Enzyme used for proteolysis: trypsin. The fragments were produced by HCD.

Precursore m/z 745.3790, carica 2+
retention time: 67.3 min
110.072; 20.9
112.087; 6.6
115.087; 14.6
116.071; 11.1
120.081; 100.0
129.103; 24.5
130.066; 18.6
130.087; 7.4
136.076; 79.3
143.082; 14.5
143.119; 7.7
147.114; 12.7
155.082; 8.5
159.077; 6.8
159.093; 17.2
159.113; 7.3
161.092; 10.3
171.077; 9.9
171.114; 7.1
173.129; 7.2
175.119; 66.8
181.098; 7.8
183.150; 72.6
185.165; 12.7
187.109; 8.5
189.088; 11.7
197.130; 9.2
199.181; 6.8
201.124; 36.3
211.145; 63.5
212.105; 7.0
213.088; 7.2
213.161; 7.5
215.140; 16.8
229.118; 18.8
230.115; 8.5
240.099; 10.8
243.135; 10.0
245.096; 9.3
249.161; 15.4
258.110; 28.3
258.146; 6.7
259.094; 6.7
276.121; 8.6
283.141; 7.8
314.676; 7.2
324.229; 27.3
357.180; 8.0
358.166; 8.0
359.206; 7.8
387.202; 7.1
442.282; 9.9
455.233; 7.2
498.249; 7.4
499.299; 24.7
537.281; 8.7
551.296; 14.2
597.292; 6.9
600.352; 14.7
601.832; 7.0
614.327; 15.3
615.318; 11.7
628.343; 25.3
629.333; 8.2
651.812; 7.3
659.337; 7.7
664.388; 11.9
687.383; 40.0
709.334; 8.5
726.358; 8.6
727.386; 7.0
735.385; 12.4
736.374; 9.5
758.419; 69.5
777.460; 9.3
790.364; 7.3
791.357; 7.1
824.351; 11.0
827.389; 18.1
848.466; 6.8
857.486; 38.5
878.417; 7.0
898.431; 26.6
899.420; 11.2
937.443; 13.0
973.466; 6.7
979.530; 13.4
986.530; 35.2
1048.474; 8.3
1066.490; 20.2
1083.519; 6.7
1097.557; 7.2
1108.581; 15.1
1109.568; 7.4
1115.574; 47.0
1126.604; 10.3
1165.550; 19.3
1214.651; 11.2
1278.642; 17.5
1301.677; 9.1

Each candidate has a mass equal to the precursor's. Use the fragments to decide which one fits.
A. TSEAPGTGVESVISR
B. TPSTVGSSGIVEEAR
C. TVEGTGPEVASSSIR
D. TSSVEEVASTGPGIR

(D)
Matches (b and y ions) = 4 for A, 3 for B, 2 for C and 14 for D.

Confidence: very strong
Matched peaks:
* 175.119 = y1
* 442.282 = y4
* 499.299 = y5
* 600.352 = y6
* 687.383 = y7
* 758.419 = y8
* 857.486 = y9
* 986.530 = y10
* 1115.574 = y11
* 1214.651 = y12
* 1301.677 = y13
* 189.088 = b2
* 276.121 = b3
* 1048.474 = b11
* 1097.557 = y11-H2O
* 171.077 = b2-H2O
* 258.110 = b3-H2O
* 357.180 = b4-H2O
* 973.466 = b10-H2O
* 161.092 = a2
* 736.374 = parent-H2O++
* 212.105 = int. GPG
* 258.146 = int. VAS
* 112.087 = Imm-R-NH3